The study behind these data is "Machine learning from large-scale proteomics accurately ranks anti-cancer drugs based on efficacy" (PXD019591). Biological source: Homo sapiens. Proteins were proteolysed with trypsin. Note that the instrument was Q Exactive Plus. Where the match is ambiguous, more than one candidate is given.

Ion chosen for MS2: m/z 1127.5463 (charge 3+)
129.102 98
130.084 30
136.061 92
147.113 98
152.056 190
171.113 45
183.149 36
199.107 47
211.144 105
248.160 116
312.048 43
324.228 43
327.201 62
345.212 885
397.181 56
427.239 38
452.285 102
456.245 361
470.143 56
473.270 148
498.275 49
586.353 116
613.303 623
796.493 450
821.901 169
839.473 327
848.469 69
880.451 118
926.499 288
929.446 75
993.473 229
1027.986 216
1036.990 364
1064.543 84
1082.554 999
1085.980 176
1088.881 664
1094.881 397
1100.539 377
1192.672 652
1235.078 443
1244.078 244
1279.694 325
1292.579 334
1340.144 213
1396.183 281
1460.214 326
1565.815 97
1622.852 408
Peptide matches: {"RGAAAADLLSSS(ph)PESQHGGTQSPGGGQPLLQPTK": "65%", "RGAAAADLLSS(ph)SPESQHGGTQSPGGGQPLLQPTK": "20%", "RGAAAADLLSSSPES(ph)QHGGTQSPGGGQPLLQPTK": "10%"}
The doubt is over which residue is modified.
What each peak is for the leading candidate:
ion	m/z
y_1-H2O	129.102
y_1-NH3	130.084
y_1	147.113
internal PT-CO	171.113
internal PL-CO	183.149
internal PT	199.107
internal PL	211.144
y_2	248.160
internal PLL	324.228
y_3-H2O	327.201
y_3	345.212
internal PGGGQ	397.181
b_5	427.239
internal QPLL	452.285
y_4-NH3	456.245
y_4	473.270
b_6	498.275
y_5	586.353
b_7	613.303
y_7	796.493
b_9	839.473
y_18++	880.451
b_10	926.499
b_12-H3PO4	1082.554
b_22-H2O++	1085.980
precursor-H3PO4+++	1094.881
y_12	1192.672
b_27-H3PO4++	1244.078
y_13	1279.694
y_16	1565.815
y_17	1622.852